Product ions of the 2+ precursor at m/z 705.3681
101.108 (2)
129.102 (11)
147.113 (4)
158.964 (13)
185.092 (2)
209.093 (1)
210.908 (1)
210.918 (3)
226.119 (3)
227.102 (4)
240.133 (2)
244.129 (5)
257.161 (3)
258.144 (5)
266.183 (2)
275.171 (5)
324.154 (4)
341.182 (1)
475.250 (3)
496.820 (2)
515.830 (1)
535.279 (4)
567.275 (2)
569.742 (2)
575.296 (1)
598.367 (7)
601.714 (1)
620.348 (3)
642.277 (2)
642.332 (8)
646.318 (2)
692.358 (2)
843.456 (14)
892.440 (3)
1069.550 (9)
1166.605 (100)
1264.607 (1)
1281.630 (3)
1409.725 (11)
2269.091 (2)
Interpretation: KDPPEPATVAEQK 0.99
Mods: none
Chemical formula: C61H100N16O22
Precursor error: +1.3 ppm
Explained intensity: 77%
Cleavages seen: 7 of 12
Protein match: Putative Na+(Li+)/H+ antiporter (NVIE_010660, A0A060HQ28)
Location: 397-409
Peak identities:
101.108  a1
129.102  y1-H2O
147.113  y1
226.119  b2-H2O
227.102  b2-NH3
244.129  b2
257.161  y2-H2O
258.144  y2-NH3
275.171  y2
324.154  b3-NH3
341.182  b3
475.250  y4
535.279  y10 2+
567.275  b5
575.296  y11-NH3 2+
646.318  b6-H2O
843.456  y8
1069.550  y10
1166.605  y11
1264.607  y12-NH3
1281.630  y12
1409.725  p

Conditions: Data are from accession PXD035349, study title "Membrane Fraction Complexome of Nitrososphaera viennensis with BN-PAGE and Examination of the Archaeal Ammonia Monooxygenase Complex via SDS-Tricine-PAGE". The sample originates from Nitrososphaera viennensis EN76. Sample conditions: strain: EN76; material: membrane fraction; medium: freshwater medium with ammonium chloride and pyruvate; setting: continuous bioreactor culture; extract: n-dodecyl-beta-D-maltoside solubilised membrane proteins, gel bands. Proteins were proteolysed with trypsin. The experiment used Q Exactive HF as its mass spectrometer. Fragments with a clear isotope pattern were recalculated as singly charged ions.